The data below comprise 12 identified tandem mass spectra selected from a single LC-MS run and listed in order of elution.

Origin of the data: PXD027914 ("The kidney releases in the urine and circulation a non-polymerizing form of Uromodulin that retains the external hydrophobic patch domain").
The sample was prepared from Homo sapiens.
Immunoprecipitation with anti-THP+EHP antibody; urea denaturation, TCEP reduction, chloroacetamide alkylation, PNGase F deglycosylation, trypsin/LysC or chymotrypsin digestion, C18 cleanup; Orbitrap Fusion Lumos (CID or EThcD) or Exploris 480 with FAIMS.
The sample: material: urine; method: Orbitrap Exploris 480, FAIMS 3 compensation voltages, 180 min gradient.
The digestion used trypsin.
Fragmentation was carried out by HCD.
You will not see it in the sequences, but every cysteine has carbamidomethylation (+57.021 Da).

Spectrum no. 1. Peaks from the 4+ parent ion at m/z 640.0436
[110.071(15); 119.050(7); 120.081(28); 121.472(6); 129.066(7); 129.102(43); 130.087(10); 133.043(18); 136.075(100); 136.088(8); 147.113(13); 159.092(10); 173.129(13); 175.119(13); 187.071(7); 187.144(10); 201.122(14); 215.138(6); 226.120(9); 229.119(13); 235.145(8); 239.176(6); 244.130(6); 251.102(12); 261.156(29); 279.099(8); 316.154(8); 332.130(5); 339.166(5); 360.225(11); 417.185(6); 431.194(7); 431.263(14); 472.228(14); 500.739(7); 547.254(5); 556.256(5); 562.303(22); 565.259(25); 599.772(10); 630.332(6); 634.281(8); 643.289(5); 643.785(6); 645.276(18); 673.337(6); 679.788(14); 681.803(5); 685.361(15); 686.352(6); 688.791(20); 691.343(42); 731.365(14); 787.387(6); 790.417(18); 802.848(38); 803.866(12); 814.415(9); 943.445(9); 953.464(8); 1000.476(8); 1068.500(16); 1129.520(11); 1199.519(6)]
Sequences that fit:
1) KLRGDDEEGECSIDYVEMAVNK 0.99
Peak identities:
129.102 → y1-H2O
130.087 → y1-NH3
133.043 → immonium C(cam)
136.075 → immonium Y
147.113 → y1
173.129 → int SI-CO
187.071 → int EG
201.122 → int SI
229.119 → int ID
244.130 → y2-NH3
251.102 → int DY-CO
261.156 → y2
279.099 → int DY
332.130 → int EMA
360.225 → y3
431.194 → int VEMA
431.263 → y4
472.228 → b8²⁺
500.739 → b9²⁺
556.256 → b10-H2O²⁺
562.303 → y5
565.259 → b10²⁺
645.276 → b11²⁺
673.337 → y6-H2O
679.788 → b12-H2O²⁺
685.361 → b6
688.791 → b12²⁺
691.343 → y6
790.417 → y7
802.848 → b14²⁺
814.415 → b7
943.445 → b8
953.464 → y8
1000.476 → b9
1068.500 → y9
1129.520 → b10

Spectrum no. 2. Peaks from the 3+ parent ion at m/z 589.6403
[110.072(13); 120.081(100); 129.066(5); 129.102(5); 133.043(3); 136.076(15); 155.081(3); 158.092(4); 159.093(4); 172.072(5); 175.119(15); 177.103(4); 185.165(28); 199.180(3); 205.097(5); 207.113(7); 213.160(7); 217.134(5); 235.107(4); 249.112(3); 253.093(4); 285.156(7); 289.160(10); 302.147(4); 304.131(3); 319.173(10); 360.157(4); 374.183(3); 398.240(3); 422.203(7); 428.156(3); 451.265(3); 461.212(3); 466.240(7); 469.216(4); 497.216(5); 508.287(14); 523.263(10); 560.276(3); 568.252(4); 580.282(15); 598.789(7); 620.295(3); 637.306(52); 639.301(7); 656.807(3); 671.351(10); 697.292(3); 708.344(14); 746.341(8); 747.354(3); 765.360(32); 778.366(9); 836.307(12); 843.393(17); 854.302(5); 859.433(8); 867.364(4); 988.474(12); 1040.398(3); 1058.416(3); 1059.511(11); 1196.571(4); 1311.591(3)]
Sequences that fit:
1) NGLLLPSTGAPGEVGDNR 0.90
Peak identities:
158.092 → y1-NH3
172.072 → b2
175.119 → y1
285.156 → b3
289.160 → y2
398.240 → b4
422.203 → y8²⁺
461.212 → y4
560.276 → y5
620.295 → y13-NH3²⁺
746.341 → y7
843.393 → y8
Further peaks fit a co-eluting peptide: LVPFDHAESTYGLYR, charge 3, m/z 589.96; its peaks: b2 213.160, y3 451.265, y4 508.287, y5 671.351, y7 859.433, y8 988.474, y9 1059.511, y10 1196.571, y11 1311.591

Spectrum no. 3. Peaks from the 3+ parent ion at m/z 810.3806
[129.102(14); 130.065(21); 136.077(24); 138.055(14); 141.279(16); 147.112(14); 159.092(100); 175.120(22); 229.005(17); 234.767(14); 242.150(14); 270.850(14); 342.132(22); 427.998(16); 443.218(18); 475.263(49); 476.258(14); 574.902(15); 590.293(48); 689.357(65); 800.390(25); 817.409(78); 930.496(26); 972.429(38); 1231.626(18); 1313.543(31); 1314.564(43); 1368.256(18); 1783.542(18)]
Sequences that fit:
1) LSYSKDYDPEDWLQVDAATGR 0.90
Peak identities:
136.077 → immonium Y
159.092 → immonium W
175.120 → y1
242.150 → int LQ
342.132 → int DPE
475.263 → y5
590.293 → y6
689.357 → y7
800.390 → y8-NH3
817.409 → y8
930.496 → y9
972.429 → b8
1231.626 → y11
1313.543 → b11

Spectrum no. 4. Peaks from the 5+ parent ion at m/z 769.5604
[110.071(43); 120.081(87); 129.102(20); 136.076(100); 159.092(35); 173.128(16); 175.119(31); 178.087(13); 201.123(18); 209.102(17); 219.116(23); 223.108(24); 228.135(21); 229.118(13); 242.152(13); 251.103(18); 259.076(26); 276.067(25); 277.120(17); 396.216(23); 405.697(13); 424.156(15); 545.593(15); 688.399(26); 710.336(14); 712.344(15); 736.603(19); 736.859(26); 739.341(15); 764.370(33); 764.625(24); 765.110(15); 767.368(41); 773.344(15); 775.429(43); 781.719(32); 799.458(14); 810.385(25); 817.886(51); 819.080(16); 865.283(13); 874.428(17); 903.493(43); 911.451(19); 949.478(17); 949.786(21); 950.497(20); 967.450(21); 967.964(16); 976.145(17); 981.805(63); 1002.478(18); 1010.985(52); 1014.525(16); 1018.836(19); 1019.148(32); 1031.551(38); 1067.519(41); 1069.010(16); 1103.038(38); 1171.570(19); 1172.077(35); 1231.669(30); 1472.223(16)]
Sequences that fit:
1) YSFEM[+15.9949]VQPDFELHAISGEITNTHQFDRESLMR 0.90
Peak identities:
110.071 → immonium H
120.081 → immonium F
136.076 → immonium Y
173.128 → int IS-CO
175.119 → y1
201.123 → int IS
209.102 → int HA
223.108 → a2
228.135 → int VQ
251.103 → b2
277.120 → int FE
396.216 → y6²⁺
424.156 → int FEM[+15.9949]
545.593 → y13³⁺
710.336 → y11²⁺
739.341 → int PDFELH
767.368 → y12²⁺
817.886 → y13²⁺
819.080 → y21³⁺
874.428 → y14²⁺
967.450 → y16²⁺
981.805 → y25³⁺
1002.478 → y17-NH3²⁺
1010.985 → y17²⁺
1067.519 → y18²⁺
1103.038 → y19²⁺
1171.570 → y20²⁺
1172.077 → y20²⁺+i
1472.223 → y25²⁺

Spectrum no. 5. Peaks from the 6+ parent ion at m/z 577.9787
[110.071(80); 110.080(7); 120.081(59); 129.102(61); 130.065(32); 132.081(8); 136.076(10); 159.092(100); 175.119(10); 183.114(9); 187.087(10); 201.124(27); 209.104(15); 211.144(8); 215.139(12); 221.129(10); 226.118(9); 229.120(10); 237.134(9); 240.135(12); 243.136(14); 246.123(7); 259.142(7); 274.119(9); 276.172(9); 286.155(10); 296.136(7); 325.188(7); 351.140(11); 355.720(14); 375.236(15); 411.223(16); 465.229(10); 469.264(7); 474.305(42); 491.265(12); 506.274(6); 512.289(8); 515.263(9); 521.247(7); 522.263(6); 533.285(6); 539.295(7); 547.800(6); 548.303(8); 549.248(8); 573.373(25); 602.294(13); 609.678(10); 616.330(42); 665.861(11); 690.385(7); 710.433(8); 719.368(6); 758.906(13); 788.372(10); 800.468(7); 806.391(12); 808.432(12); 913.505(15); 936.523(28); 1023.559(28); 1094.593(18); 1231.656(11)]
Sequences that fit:
1) EKAGFSWIEVTFKNPLVWVHASPEHVVVTR 0.99
Peak identities:
110.071 → immonium H
120.081 → immonium F
159.092 → immonium W
175.119 → y1
183.114 → int VT-H2O
201.124 → int VT
209.104 → int HA
211.144 → int PL
215.139 → int IE-CO
229.120 → int EV
237.134 → int VH
240.135 → b2-H2O
243.136 → int IE
246.123 → int SW-CO
259.142 → y2-NH3
274.119 → int SW
276.172 → y2
286.155 → int VW
296.136 → int HAS
325.188 → int NPL
355.720 → y6²⁺
375.236 → y3
411.223 → y11³⁺
474.305 → y4
491.265 → int TFKN
506.274 → y13³⁺
512.289 → y9²⁺
515.263 → b5-H2O
539.295 → y14³⁺
547.800 → y10²⁺
548.303 → y10²⁺+i
573.373 → y5
602.294 → b6-H2O
616.330 → y11²⁺
665.861 → y12²⁺
710.433 → y6
758.906 → y13²⁺
788.372 → b7-H2O
806.391 → b7
808.432 → y14²⁺
913.505 → y16²⁺
936.523 → y8
1023.559 → y9
1094.593 → y10
1231.656 → y11

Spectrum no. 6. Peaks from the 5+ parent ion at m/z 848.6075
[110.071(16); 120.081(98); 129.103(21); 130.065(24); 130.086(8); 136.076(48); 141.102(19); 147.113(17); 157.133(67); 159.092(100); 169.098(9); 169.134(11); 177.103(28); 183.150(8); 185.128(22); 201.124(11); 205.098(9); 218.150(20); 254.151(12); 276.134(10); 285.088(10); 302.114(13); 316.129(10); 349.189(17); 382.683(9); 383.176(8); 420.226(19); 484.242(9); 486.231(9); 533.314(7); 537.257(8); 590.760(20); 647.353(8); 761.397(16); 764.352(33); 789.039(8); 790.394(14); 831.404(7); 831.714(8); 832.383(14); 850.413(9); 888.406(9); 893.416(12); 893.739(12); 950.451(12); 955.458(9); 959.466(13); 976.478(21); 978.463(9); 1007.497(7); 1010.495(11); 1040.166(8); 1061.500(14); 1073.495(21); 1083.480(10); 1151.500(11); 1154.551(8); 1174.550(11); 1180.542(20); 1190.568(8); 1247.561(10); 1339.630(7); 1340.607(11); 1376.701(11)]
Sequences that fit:
1) ALWDAGLNYGHGTGHGIGNFLCVHEWPVGFQSNNIAMAK 0.90
Peak identities:
110.071 → immonium H
120.081 → immonium F
129.103 → y1-H2O
130.086 → y1-NH3
136.076 → immonium Y
147.113 → y1
157.133 → a2
159.092 → immonium W
177.103 → int GF-CO
185.128 → b2
201.124 → y2-NH3
205.098 → int GF
218.150 → y2
254.151 → int PVG
276.134 → int FQ
302.114 → int WD
316.129 → int EW
349.189 → y3
420.226 → y4
486.231 → b4
533.314 → y5
647.353 → y6
761.397 → y7
831.404 → y8-NH3
955.458 → y17-H2O²⁺
959.466 → y9-NH3
976.478 → y9
1061.500 → b10
1174.550 → y20²⁺
1180.542 → b11-H2O
1339.630 → b13-NH3
1376.701 → y13

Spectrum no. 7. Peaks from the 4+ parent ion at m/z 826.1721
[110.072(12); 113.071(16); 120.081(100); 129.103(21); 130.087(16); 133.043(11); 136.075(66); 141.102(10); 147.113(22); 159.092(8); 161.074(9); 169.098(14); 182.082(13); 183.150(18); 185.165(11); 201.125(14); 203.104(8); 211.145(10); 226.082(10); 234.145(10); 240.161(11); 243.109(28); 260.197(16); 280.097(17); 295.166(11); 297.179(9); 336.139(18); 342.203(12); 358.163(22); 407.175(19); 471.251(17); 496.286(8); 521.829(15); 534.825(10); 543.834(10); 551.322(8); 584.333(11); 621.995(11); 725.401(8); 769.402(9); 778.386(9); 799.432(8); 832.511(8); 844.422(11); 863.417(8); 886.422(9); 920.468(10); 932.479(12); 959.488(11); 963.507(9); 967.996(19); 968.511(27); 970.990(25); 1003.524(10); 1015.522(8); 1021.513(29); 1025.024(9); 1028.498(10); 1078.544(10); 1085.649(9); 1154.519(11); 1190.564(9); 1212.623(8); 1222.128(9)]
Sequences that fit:
1) GMFAINQVTGQLTTANVIDREEQSFYQLK 0.90
Peak identities:
120.081 → immonium F
129.103 → y1-H2O
130.087 → y1-NH3
136.075 → immonium Y
147.113 → y1
161.074 → a2
260.197 → y2
336.139 → b3
407.175 → b4
551.322 → y4
778.386 → y12²⁺
920.468 → y15²⁺
970.990 → y16²⁺
1021.513 → y17²⁺

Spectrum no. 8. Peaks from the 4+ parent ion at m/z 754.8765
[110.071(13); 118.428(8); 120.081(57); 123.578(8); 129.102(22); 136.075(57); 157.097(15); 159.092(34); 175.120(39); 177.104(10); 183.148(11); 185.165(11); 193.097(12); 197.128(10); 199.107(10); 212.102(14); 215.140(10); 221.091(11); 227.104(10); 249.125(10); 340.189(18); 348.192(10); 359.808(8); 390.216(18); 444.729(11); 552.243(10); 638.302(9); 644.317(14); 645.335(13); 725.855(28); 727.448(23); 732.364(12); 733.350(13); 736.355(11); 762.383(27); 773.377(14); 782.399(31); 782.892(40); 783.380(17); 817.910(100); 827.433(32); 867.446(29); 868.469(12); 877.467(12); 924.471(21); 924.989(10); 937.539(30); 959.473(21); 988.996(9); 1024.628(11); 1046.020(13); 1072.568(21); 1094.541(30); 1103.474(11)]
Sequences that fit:
1) GFGGVQVSPPNENVAIYNPFRPWWER 0.99
Peak identities:
120.081 → immonium F
129.102 → int GV-CO
136.075 → immonium Y
157.097 → int GV
159.092 → immonium W
175.120 → y1
177.104 → a2
212.102 → int PN
348.192 → int AIY
552.243 → int PPNEN
644.317 → y9²⁺
645.335 → b7
725.855 → y10²⁺
732.364 → b8
762.383 → y18³⁺
773.377 → y5
782.399 → y11²⁺
817.910 → y12²⁺
867.446 → y13²⁺
924.471 → y14²⁺
988.996 → y15²⁺
1046.020 → y16²⁺
1094.541 → y17²⁺

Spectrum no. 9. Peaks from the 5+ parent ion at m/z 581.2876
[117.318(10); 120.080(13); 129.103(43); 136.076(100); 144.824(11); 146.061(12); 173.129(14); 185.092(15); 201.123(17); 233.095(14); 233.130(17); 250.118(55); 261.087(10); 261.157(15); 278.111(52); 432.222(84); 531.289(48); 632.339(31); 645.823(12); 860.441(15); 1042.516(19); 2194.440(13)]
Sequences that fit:
1) NYSPYYNTIDDLKDQIVDLTVGNNK 0.90
Peak identities:
129.103 → y1-H2O
136.076 → immonium Y
173.129 → int TV-CO
185.092 → int SP
201.123 → int TV
250.118 → a2
261.087 → b2-NH3
261.157 → y2
278.111 → b2
432.222 → y4
531.289 → y5
632.339 → y6
860.441 → y8

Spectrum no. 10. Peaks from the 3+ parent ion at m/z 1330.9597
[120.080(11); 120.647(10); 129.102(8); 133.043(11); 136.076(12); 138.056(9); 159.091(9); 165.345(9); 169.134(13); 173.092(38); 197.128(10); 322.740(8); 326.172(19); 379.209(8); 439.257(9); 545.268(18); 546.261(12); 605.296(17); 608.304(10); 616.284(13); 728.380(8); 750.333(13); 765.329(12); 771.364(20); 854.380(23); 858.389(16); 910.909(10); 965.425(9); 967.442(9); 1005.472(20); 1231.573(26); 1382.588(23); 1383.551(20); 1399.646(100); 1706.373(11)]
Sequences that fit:
1) LHDNQNGWSGDSAPVELILSDETLPAPEFSPEPESGR 0.90
Peak identities:
120.080 → immonium F
159.091 → immonium W
169.134 → int PV-CO
197.128 → int PV
326.172 → int PVE
439.257 → int PVEL
545.268 → y5
616.284 → y11²⁺
771.364 → y7
854.380 → b16²⁺
858.389 → y8
910.909 → b17²⁺
965.425 → b8
967.442 → b18²⁺
1005.472 → y9
1231.573 → y11
1382.588 → b13
1399.646 → y13

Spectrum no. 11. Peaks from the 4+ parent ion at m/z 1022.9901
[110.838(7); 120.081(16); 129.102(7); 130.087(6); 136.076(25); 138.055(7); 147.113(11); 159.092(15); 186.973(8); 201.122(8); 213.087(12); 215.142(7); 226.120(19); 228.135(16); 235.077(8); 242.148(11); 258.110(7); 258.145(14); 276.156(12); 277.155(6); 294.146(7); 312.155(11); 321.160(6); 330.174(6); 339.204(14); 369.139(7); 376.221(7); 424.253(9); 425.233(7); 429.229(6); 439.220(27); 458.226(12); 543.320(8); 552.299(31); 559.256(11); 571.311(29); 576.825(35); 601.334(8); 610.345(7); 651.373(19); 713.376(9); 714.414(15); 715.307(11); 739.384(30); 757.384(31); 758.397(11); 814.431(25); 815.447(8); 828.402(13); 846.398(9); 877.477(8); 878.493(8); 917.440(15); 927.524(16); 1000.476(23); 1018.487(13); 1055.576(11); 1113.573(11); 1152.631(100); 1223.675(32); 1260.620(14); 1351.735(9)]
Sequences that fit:
1) ETVQLWPGPSGYSSLATLEGSM[+15.9949]DGEEQAPQLYVLYEK 0.90
Peak identities:
129.102 → y1-H2O
130.087 → y1-NH3
136.076 → immonium Y
147.113 → y1
159.092 → immonium W
201.122 → int TV
213.087 → b2-H2O
215.142 → int TL
226.120 → int PQ
228.135 → int VQ
235.077 → int SM[+15.9949]
258.110 → int EQ
258.145 → y2-H2O
276.156 → y2
277.155 → int LY
312.155 → b3-H2O
339.204 → int PQL
376.221 → int LYV
439.220 → y3
458.226 → b4
552.299 → y4
559.256 → int PGPSGY
571.311 → b5
576.825 → y9²⁺
601.334 → int PQLYV
651.373 → y5
739.384 → b6-H2O
757.384 → b6
814.431 → y6
927.524 → y7
1018.487 → prec-H2O⁴⁺
1055.576 → y8
1152.631 → y9
1223.675 → y10
1351.735 → y11

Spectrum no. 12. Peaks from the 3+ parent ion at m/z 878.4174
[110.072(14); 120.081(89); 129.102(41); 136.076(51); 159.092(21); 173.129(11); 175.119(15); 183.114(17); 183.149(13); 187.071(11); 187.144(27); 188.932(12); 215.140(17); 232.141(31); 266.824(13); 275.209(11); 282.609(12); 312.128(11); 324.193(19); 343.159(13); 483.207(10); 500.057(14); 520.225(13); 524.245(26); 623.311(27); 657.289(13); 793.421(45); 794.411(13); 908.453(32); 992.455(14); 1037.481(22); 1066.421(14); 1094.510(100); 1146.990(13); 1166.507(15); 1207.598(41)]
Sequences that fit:
1) TLGWCDVGYNFLIGEDGLVYEGR 0.99
Peak identities:
120.081 → immonium F
136.076 → immonium Y
159.092 → immonium W
175.119 → y1
187.071 → int GE
187.144 → a2
215.140 → b2
232.141 → y2
524.245 → y4
623.311 → y5
793.421 → y7
908.453 → y8
1037.481 → y9
1094.510 → y10
1166.507 → b10
1207.598 → y11